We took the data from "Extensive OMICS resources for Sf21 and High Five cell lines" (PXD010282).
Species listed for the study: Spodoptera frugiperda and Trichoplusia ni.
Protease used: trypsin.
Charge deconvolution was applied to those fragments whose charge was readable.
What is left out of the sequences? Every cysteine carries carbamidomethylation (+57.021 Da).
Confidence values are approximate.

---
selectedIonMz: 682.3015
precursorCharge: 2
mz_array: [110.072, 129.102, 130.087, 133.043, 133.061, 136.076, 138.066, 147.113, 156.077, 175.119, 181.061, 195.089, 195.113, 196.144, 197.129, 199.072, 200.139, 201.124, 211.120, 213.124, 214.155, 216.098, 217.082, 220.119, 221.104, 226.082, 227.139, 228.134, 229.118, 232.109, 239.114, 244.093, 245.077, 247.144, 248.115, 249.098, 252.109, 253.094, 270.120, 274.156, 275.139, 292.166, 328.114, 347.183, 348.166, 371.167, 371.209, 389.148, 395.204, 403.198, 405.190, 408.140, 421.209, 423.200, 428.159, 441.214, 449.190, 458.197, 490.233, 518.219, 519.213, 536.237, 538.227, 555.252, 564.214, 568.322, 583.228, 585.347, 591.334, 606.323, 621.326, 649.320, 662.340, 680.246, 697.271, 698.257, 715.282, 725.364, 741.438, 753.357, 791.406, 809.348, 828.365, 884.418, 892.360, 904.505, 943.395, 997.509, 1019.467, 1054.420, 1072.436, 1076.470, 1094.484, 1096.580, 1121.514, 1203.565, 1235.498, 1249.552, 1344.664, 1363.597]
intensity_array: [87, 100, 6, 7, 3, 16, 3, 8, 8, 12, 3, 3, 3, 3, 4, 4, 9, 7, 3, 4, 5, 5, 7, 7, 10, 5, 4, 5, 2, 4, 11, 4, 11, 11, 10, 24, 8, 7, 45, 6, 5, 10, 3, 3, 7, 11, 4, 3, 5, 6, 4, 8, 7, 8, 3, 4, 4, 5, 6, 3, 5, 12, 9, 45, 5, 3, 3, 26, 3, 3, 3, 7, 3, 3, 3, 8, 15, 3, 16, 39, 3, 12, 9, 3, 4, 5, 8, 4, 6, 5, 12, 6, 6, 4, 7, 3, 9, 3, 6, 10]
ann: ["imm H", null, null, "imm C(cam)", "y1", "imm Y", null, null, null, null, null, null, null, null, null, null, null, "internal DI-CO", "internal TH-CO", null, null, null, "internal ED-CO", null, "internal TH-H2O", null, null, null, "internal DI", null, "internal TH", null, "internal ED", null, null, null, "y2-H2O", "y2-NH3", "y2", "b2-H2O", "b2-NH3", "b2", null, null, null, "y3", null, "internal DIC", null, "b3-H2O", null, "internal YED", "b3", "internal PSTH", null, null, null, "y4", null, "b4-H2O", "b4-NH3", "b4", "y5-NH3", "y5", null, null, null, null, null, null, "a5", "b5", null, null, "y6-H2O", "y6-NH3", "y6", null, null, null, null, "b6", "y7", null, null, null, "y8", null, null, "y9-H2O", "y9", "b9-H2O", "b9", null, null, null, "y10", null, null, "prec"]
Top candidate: KYEDICPSTHN - confident
Mods: only the fixed ones | Monoisotopic mass: 1362.5874 Da | Precursor error: +0.8 ppm | Bonds covered: 10 of 10 | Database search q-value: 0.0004 | Protein match: Eukaryotic translation initiation factor 5A (eIF-5A, P62925) | Residues: 70-80 | Measured neutral mass: 1362.588 Da | Peptide ends: one end was not made by the enzyme | Order taken from the database: none